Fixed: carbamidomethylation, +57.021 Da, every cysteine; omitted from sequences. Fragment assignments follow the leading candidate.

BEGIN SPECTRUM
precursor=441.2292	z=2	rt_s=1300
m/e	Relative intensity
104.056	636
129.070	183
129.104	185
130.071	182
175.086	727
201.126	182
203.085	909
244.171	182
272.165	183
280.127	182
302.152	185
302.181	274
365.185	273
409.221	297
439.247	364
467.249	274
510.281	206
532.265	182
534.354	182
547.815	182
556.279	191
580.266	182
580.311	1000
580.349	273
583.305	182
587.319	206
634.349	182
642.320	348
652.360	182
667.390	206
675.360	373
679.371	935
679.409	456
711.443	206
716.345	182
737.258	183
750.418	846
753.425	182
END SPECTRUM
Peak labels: 203.09 = b2; 302.15 = b3; 580.31 = y4; 679.37 = y5; 750.42 = y6
Match: MAVLEYR [0.80]

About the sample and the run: This one is from Opisthorchis viverrini. Sample conditions: material: extracellular vesicles pelleting at 15,000 g (microvesicles); extract: EV cargo (luminal) proteins. Digestion enzyme: trypsin. Acquired on TripleTOF 6600.